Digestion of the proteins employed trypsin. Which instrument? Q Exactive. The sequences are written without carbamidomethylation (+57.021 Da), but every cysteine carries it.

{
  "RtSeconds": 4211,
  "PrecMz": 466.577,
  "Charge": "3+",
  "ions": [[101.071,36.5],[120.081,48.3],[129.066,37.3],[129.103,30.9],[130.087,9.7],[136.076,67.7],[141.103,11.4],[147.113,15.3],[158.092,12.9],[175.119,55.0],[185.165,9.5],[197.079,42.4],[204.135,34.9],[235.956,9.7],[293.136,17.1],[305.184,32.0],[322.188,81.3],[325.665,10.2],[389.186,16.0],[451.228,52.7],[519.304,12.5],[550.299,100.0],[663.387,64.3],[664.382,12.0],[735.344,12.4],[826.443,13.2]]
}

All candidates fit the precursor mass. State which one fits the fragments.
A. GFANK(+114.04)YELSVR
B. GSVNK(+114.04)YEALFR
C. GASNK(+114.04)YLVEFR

Chosen: C (GASNK(+114.04)YLVEFR). Matches (b and y ions) = 1 for A, 2 for B and 8 for C.

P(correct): 99%
Assigned peaks: {"y_1": 175.119, "y_2": 322.188, "y_3": 451.228, "y_4": 550.299, "y_5": 663.387, "y_6": 826.443, "b_2": 129.066, "b_6": 735.344, "y_1-NH3": 158.092, "a_2": 101.071, "immonium F": 120.081, "immonium Y": 136.076}